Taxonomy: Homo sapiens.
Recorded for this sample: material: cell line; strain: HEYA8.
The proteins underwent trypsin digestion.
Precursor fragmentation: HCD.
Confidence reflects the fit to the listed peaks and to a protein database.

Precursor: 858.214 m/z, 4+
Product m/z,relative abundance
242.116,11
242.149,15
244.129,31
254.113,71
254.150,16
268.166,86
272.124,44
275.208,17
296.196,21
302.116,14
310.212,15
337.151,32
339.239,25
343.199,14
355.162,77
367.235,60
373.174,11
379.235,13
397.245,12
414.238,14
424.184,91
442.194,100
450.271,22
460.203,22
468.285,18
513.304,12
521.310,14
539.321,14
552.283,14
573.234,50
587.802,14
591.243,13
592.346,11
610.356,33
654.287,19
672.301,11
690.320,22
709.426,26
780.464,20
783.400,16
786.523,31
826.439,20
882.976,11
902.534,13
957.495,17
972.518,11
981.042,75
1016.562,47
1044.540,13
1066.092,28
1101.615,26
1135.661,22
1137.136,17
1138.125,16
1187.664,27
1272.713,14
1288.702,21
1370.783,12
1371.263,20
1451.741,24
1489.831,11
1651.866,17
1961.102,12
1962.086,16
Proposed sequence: (+42.01)-AASTSMVPVAVTAAVAPVLSINSDFSDLREIKK
Probability: 0.99
Formula: C151H253N39O49S; Calculated monoisotopic mass: 3428.8225 Da; Bonds covered: 18 of 32; From protein: Cell division cycle protein 23 homolog (CDC23, Q9UJX2); Protein positions: 2-34; Taxon: Homo sapiens; Order not shown by the fragments: A1-S3, P8-V9, A10-V11, P17-V18, S20-I21, N22-D24, F25-D27, L28-I31
Matched peaks:
442.19  b5-18
268.17  PVA internal
355.16  b4-18
981.04  y17^2+
254.11  b3-18
367.24  VPVA internal
573.23  b6-18
1016.56  y18^2+
272.12  b3
786.52  y6
244.13  a3
1066.09  y19^2+
1187.66  y22^2+
1101.62  y20^2+
1451.74  y12
460.20  b5
690.32  b7
1135.66  y9
296.20  VPV internal
826.44  y14^2+
468.29  PVAVT internal
1137.14  y21^2+
275.21  y2
1651.87  y14
242.15  AAV internal
310.21  PVL internal
1272.71  y24^2+
539.32  PVAVTA internal
343.20  AVTA internal
591.24  b6
1961.10  y17
1370.78  y26^2+
397.25  PVLS internal
373.17  b4
882.98  y15^2+
972.52  y17-17^2+
672.30  b7-18